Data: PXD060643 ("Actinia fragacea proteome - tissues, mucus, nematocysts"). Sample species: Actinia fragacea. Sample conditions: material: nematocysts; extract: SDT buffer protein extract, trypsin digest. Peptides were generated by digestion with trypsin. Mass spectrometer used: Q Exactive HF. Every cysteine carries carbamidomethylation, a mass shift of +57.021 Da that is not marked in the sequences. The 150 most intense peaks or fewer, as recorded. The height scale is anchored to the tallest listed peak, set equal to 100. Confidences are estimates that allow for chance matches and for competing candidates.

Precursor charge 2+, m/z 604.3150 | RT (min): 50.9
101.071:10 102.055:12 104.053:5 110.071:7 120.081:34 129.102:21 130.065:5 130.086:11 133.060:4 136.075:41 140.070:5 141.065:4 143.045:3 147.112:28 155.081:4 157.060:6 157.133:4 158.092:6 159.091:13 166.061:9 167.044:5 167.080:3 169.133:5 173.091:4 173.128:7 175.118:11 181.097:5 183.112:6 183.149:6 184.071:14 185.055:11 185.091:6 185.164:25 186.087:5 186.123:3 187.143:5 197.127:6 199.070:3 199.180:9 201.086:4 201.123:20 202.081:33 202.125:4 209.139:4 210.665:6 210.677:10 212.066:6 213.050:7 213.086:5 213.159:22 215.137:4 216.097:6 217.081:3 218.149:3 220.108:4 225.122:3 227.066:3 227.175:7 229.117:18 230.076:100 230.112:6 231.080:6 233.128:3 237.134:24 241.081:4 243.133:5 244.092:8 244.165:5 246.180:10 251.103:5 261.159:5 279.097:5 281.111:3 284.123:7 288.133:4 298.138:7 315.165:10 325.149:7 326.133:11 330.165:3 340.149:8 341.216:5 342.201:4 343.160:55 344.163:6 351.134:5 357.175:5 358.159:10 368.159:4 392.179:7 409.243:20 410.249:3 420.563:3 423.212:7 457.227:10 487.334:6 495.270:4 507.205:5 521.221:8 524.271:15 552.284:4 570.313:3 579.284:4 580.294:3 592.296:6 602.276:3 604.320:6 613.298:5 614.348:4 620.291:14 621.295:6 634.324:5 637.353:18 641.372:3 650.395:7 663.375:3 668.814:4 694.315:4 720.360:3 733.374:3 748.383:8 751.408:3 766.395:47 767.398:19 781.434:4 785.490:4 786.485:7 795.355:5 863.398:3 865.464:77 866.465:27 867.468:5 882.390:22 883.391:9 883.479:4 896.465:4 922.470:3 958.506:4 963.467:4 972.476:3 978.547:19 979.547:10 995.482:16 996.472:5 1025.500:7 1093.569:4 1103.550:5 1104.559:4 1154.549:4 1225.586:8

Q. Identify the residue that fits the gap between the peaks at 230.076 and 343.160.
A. The step is 113.084; leucine or isoleucine (L/I) has residue mass 113.084 and matches it.

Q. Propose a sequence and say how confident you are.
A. {"NDIVELDYVK": "high, 99%"}

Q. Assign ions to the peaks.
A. 102.06 (Imm-E) | 129.10 (y1-H2O) | 130.09 (y1-NH3) | 136.08 (Imm-Y) | 147.11 (y1) | 185.16 (IV-CO internal) | 201.12 (DI-CO internal) | 202.08 (a2) | 202.13 (DI-CO internal 13C) | 212.07 (b2-H2O) | 213.05 (b2-NH3) | 213.16 (IV internal) | 215.14 (EL-CO internal) | 225.12 (EL-H2O internal) | 229.12 (DI internal) | 230.08 (b2) | 231.08 (b2 13C) | 243.13 (EL internal) | 246.18 (y2) | 251.10 (DY-CO internal) | 279.10 (DY internal) | 315.17 (a3) | 325.15 (b3-H2O) | 326.13 (b3-NH3) | 340.15 (ELD-H2O internal) | 342.20 (IVE internal) | 343.16 (b3) | 344.16 (b3 13C) | 358.16 (ELD internal) | 392.18 (LDY internal) | 409.24 (y3) | 410.25 (y3 13C) | 457.23 (DIVE internal) | 521.22 (ELDY internal) | 524.27 (y4) | 637.35 (y5) | 748.38 (y6-H2O) | 766.40 (y6) | 767.40 (y6 13C) | 865.46 (y7) | 866.47 (y7 13C) | 867.47 (y7 13C2) | 978.55 (y8) | 979.55 (y8 13C) | 1093.57 (y9)

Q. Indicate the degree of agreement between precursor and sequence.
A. Compared with the calculated m/z (604.3139), the error amounts to +1.8 ppm.

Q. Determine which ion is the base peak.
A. You are looking at b2 at m/z 230.076, which corresponds to the first 2 residues (ND), charge 1+.

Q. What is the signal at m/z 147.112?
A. What appears at m/z 147.112 is y1, namely the last residue (K), charge 1+.